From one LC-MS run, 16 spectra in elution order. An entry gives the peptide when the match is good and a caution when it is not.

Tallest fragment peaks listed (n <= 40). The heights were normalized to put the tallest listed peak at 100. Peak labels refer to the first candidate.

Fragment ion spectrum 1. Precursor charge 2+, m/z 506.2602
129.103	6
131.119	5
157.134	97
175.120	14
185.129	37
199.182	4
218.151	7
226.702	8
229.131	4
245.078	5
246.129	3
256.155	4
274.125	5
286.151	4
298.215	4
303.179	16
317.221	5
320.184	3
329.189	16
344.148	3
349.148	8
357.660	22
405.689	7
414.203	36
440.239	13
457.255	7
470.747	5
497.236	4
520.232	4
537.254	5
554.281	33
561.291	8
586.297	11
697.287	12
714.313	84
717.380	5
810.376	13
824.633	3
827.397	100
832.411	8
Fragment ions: y1 at 175.120, y2 at 303.179, y3 at 440.239, y4 at 554.281, y5 at 714.313, y5^2 at 357.660, y6 at 827.397, y6^2 at 414.203, y7^2 at 470.747, b2 at 185.129, b3 at 298.215, y2-NH3 at 286.151, y4-NH3 at 537.254, y5-NH3 at 697.287, y5-NH3^2 at 349.148, y6-NH3 at 810.376, y6-NH3^2 at 405.689, a2 at 157.134, internal LC[Carbamidomethyl]-CO at 246.129, internal LC[Carbamidomethyl] at 274.125
Peptide: AILC[Carbamidomethyl]NHQR (prob. 0.99)
Mass error: -2.1 ppm

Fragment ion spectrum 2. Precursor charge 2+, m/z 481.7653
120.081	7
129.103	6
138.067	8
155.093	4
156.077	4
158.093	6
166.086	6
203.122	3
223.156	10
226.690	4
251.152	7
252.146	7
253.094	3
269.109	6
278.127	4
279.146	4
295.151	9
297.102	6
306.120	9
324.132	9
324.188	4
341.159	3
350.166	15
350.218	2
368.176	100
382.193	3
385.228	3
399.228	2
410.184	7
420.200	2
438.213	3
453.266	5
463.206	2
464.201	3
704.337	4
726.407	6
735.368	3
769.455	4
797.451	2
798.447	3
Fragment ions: y1 at 166.086, y6 at 735.368, b6 at 726.407, b7 at 797.451, b7^2 at 399.228, y4-H2O at 464.201, a7 at 769.455, immonium F at 120.081
Peptide: VKRPMNAF (prob. 0.40)

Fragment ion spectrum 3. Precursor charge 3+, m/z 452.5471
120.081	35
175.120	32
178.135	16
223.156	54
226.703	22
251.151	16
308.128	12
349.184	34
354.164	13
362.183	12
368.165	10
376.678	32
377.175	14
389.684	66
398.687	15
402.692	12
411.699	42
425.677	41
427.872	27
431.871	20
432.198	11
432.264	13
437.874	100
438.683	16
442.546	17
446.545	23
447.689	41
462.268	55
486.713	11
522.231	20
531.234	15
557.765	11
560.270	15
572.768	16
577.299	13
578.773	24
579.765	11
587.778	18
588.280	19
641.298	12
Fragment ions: y1 at 175.120, y3 at 349.184, y4 at 462.268, y5 at 577.299, b2 at 251.151, b7^2 at 447.689, y5-NH3 at 560.270, b7-H2O^2 at 438.683, a2 at 223.156, precursor-H2O^3 at 446.545, immonium F at 120.081
Peptide: HIEIFTDLSSR plus a calcium ion in place of two protons (+37.947 Da), site not determined (prob. 0.90)

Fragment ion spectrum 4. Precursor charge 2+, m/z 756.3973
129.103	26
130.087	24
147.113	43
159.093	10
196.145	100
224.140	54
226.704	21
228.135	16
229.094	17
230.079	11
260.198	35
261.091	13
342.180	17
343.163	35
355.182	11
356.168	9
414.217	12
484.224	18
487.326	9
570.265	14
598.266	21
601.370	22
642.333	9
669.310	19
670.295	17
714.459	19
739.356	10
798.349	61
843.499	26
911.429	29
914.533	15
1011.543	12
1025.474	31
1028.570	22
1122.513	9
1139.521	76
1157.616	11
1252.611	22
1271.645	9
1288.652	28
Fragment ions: nothing assigned
Peptide: none found

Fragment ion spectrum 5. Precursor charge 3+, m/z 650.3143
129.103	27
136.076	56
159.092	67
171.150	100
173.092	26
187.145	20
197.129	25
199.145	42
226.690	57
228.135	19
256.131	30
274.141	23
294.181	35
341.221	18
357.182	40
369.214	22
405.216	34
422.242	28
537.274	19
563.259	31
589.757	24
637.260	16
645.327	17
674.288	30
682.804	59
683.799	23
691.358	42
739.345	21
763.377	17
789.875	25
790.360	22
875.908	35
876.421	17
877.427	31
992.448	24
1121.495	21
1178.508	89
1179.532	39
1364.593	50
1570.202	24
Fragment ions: y5 at 563.259, y6 at 691.358, y8 at 877.427, y9 at 992.448, y10 at 1121.495, y11 at 1178.508, y11^2 at 589.757, y12 at 1364.593, y12^2 at 682.804, y13^2 at 739.345, y14^2 at 789.875, y16^2 at 875.908, b2 at 199.145, y12-NH3^2 at 674.288, a2 at 171.150, internal TA at 173.092, internal TAT-H2O at 256.131, internal TAT at 274.141, immonium W at 159.092
Peptide: VVTATLWGEDADKFDGS[Dehydrated]R (prob. 0.55); VVTATLWGEDADKFD[Dehydrated]GSR (prob. 0.35)
These differ only in where the modification sits.

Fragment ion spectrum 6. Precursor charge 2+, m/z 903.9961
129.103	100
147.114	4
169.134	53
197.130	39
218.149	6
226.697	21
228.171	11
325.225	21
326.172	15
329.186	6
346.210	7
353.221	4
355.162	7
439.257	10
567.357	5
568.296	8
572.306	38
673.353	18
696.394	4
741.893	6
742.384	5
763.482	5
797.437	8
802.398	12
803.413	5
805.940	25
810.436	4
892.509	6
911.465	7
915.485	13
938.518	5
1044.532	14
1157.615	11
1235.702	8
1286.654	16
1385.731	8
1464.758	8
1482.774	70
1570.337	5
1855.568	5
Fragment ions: y1 at 147.114, y2 at 218.149, y3 at 346.210, y5 at 572.306, y6 at 673.353, y7 at 802.398, y8 at 915.485, y9 at 1044.532, y10 at 1157.615, y11 at 1286.654, y12 at 1385.731, y13 at 1482.774, y13^2 at 741.893, y14^2 at 805.940, b2 at 197.130, b3 at 325.225, b7 at 763.482, b8 at 892.509, b11 at 1235.702, y1-H2O at 129.103, y3-NH3 at 329.186, y13-H2O at 1464.758, y14-NH3^2 at 797.437, a2 at 169.134, internal VK at 228.171, internal PVE at 326.172, internal PEQ at 355.162, internal PVEI at 439.257
Peptide: PVKPVEIEIETPEQAK (prob. 0.99)
Mass error: +0.1 ppm

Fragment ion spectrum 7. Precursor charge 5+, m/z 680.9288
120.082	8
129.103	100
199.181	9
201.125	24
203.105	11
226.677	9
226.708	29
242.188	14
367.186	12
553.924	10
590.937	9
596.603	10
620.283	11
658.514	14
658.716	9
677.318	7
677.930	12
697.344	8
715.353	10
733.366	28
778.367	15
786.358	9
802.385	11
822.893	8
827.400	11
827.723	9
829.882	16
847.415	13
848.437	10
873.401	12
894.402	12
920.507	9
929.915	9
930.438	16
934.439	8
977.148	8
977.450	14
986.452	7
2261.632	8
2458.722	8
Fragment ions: y6 at 733.366, y6^2 at 367.186, y7 at 847.415, y17^2 at 894.402, y18^2 at 929.915, y19^2 at 986.452, y28^3 at 934.439, b2 at 242.188, b14^2 at 715.353, y16-NH3^2 at 802.385, y19-H2O^2 at 977.450, b7-NH3 at 697.344, precursor-H2O^5 at 677.318, immonium F at 120.082
Peptide: LKTEQGGAHFSVSSLAEGSVTSVGSVNPAENFR, carrying a potassium ion in place of a proton (+37.956 Da) at an undetermined site (prob. 0.40)

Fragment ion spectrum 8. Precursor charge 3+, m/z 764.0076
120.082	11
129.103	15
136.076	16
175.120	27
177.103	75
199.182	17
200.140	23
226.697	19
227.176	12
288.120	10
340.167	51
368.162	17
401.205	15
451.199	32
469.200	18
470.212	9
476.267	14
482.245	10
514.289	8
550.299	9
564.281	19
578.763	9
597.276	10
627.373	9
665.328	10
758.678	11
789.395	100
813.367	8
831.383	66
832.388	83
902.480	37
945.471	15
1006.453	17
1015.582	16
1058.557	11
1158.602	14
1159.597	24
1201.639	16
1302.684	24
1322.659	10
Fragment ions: y1 at 175.120, y4 at 550.299, y5 at 665.328, y8 at 1006.453, b9^2 at 578.763, a2 at 200.140, immonium F at 120.082
Peptide: NLQLFMENKQPEDDLFDR, carrying a calcium ion in place of two protons (+37.947 Da) at an undetermined site (prob. 0.40)

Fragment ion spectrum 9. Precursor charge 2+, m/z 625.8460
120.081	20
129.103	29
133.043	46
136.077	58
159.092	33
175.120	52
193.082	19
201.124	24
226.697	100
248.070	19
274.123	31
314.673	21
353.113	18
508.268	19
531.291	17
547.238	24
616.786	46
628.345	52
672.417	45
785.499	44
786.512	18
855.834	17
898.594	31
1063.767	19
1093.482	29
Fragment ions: y2 at 193.082, y3 at 353.113, b6 at 672.417, b7 at 785.499, b8 at 898.594, immonium C(cam) at 133.043
Peptide: KSVLMLIIC[Carbamidomethyl]SS (prob. 0.90)
Mass error: +0.0 ppm

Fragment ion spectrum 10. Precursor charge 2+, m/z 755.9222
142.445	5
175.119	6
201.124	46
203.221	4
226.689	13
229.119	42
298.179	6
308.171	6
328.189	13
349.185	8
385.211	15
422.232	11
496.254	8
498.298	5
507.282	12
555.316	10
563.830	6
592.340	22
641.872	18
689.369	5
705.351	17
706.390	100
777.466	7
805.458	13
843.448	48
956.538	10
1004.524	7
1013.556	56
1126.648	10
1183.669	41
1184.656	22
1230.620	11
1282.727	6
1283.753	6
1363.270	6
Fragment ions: y1 at 175.119, y3 at 349.185, y4 at 496.254, y6 at 706.390, y7 at 843.448, y7^2 at 422.232, y8 at 956.538, y9 at 1013.556, y9^2 at 507.282, y10 at 1126.648, y10^2 at 563.830, y11 at 1183.669, y11^2 at 592.340, y12 at 1282.727, y12^2 at 641.872, b2 at 229.119, b3 at 328.189, b4 at 385.211, b5 at 498.298, b6 at 555.316, b8 at 805.458, y6-NH3 at 689.369, a2 at 201.124, a8 at 777.466, internal GLH at 308.171
Peptide: DLVGLGLHPLFSSR (prob. 0.99)
Mass error: -0.3 ppm

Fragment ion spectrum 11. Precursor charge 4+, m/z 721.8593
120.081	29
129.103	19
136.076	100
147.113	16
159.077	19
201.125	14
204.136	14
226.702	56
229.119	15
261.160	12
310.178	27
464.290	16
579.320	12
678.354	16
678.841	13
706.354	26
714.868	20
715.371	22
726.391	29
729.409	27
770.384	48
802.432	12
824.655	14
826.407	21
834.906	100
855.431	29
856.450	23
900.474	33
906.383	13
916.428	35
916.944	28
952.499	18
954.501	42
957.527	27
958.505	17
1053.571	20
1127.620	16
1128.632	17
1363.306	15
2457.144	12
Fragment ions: y1 at 147.113, y2 at 204.136, y4 at 464.290, y5 at 579.320, y6 at 726.391, y7 at 855.431, y8 at 954.501, y9 at 1053.571, b2 at 229.119, b7 at 900.474, b12^2 at 706.354, b13^2 at 770.384, b14^2 at 834.906, b15^2 at 916.428, y1-H2O at 129.103, b14-NH3^2 at 826.407, a2 at 201.125, internal FL at 261.160, immonium F at 120.081, immonium Y at 136.076
Peptide: VEHINLH[Carbamidomethyl]PELDGQEYVVEFDFLGK (prob. 0.35); VEH[Carbamidomethyl]INLHPELDGQEYVVEFDFLGK (prob. 0.35)
These differ only in where the modification sits.

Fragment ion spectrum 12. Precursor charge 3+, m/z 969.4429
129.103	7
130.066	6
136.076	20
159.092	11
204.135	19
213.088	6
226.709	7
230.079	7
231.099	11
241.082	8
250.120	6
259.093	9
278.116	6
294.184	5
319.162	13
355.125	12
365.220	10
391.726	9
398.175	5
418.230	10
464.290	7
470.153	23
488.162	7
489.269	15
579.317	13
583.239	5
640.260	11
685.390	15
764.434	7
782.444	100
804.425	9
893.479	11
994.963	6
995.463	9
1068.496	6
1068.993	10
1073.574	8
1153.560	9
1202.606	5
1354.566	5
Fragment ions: y2 at 204.135, y3 at 319.162, y4 at 418.230, y5 at 489.269, y7 at 685.390, y8 at 782.444, y8^2 at 391.726, y10 at 1073.574, y11 at 1202.606, y17^2 at 994.963, y18^2 at 1068.496, y20^2 at 1153.560, b2 at 259.093, b4 at 488.162, y1-H2O at 129.103, y8-H2O at 764.434, y9-NH3 at 893.479, b2-H2O at 241.082, b3-H2O at 355.125, b4-H2O at 470.153, b5-H2O at 583.239, b6-H2O at 640.260, a2 at 231.099, internal ND at 230.079, internal PPV at 294.184, internal PPVA at 365.220, internal PPVAV at 464.290, internal PPVAVD at 579.317, immonium Y at 136.076, immonium W at 159.092, y17^2+i at 995.463, y18^2+i at 1068.993
Peptide: EENDLGLFGYWQTEEYQPPVAVDGK + a sodium ion in place of a proton (+21.982 Da) (site open) (prob. 0.90)

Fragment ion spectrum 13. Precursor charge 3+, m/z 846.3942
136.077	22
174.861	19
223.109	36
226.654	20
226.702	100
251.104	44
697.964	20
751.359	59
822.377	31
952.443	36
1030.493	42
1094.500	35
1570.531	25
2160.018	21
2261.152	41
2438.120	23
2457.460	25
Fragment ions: nothing assigned
Peptide: unknown

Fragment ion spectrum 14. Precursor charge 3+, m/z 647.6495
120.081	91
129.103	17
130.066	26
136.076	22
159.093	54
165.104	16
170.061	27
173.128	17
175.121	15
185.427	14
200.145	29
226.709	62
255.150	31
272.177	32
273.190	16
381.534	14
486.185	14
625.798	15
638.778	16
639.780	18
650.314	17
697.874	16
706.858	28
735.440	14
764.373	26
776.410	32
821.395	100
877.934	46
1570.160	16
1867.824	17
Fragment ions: y1 at 175.121, y6 at 776.410, y10^2 at 650.314, y11^2 at 706.858, y12^2 at 764.373, y13^2 at 821.395, y14^2 at 877.934, a2 at 272.177, immonium W at 159.093
Peptide: WLNDLLC[Carbamidomethyl]LDC[Carbamidomethyl]LNITR + a sodium ion in place of a proton (+21.982 Da) (site open) (prob. 0.90)

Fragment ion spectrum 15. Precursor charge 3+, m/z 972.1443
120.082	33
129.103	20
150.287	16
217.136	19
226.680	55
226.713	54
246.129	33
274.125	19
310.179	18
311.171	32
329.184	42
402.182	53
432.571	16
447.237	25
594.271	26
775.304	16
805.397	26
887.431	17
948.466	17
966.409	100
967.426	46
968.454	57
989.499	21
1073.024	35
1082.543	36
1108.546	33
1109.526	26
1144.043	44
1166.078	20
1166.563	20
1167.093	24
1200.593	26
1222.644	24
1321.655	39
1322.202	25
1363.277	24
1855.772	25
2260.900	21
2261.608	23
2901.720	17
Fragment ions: y8 at 966.409, y20^2 at 1073.024, y21^2 at 1108.546, y22^2 at 1144.043, y23^2 at 1200.593, b2 at 274.125, b3 at 402.182, a2 at 246.129, immonium F at 120.082
Peptide: C[Carbamidomethyl]LQILAAGLFLPGSVGITDPC[Carbamidomethyl]ESGNFR plus a sodium ion in place of a proton (+21.982 Da), site not determined (prob. 0.40)

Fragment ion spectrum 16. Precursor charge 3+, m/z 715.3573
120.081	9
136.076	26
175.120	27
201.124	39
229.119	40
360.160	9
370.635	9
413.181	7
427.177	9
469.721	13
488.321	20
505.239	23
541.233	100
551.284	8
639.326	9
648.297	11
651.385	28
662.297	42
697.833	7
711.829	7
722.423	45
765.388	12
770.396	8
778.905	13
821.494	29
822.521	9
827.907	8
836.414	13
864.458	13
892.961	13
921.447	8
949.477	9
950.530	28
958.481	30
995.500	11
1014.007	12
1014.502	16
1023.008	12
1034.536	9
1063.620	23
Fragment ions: y1 at 175.120, y4 at 488.321, y5 at 651.385, y6 at 722.423, y7 at 821.494, y8 at 950.530, y9 at 1063.620, y13^2 at 778.905, y14^2 at 836.414, y15^2 at 892.961, y16^2 at 958.481, y16^3 at 639.326, y17^2 at 1023.008, b2 at 229.119, b3 at 360.160, y13-NH3^2 at 770.396, y14-NH3^2 at 827.907, y16-H2O^2 at 949.477, y17-H2O^2 at 1014.007, a2 at 201.124, immonium Y at 136.076, y17-H2O^2+i at 1014.502
Peptide: VEMLDNLLDIEVAYSLLR with a calcium ion in place of two protons (+37.947 Da) (unlocalised) (prob. 0.90)

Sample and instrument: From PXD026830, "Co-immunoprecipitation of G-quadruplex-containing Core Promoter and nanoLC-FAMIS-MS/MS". The material is from Homo sapiens. Sample conditions: strain: HEK293T; material: nuclear extract; extract: pull-down with biotinylated G4-containing core promoter DNA; treatment: vehicle (DMSO). The peptides come from proteins digested with trypsin. The mass spectrometer used was Orbitrap Exploris 480, with HCD as the fragmentation method.